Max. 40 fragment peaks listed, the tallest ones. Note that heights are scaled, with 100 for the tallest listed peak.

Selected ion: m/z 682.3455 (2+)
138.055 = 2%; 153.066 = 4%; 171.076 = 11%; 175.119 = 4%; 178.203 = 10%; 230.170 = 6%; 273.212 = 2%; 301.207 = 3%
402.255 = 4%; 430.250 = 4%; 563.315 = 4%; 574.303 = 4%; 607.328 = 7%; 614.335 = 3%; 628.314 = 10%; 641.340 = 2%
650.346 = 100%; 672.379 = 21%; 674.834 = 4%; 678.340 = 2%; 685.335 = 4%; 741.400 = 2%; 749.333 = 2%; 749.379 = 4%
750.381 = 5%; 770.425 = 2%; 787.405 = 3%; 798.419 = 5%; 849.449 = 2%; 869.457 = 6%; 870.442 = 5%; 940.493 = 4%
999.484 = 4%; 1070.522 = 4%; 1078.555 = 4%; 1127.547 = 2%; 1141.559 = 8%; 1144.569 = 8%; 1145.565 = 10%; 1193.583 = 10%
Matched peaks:
* 175.12 = y1
* 230.17 = whole tag
* 273.21 = a1
* 301.21 = b1
* 402.26 = a2
* 430.25 = b2
* 628.31 = b4-CH4SO
* 650.35 = parent-CH4SO++
* 672.38 = y7
* 685.34 = b5-CH4SO
* 749.33 = b5
* 787.41 = y8
* 798.42 = b6-CH4SO
* 869.46 = b7-CH4SO
* 870.44 = y9-CH4SO
* 940.49 = b8-CH4SO
* 999.48 = y10-CH4SO
Matches:
1. [TMT6plex]-AEM[Oxidation]N[Deamidated]GLAAQGR, highly likely
Modified residues: a TMT 6/10/11-plex tag on the N-terminus, oxidation on M3 and deamidation on N4 | Theoretical neutral mass: 1362.6765 Da | Mass error: -0.0 ppm | Share of listed intensity explained: 62% | Cleavages seen: 6 of 10 | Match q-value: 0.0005 | From protein: Fructose-bisphosphate aldolase C (Aldoc, P05063) | Measured neutral mass: 1362.676 Da | Order taken from the database: L6-G10

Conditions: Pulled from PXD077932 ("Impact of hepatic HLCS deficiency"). The sample is from Mus musculus. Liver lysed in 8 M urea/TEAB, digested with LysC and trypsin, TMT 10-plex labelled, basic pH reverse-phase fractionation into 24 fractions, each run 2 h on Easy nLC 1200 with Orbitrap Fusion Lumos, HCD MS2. Sample conditions: run type: fraction series; material: liver; genotype: Hlcs floxed; time: 24 h fasted; tmt mix: eGFP-injected control and iCre-injected Hlcs liver knockout; fraction: 14. Proteins were proteolysed with trypsin. The spectra come from Orbitrap Fusion Lumos, and fragmentation was by HCD.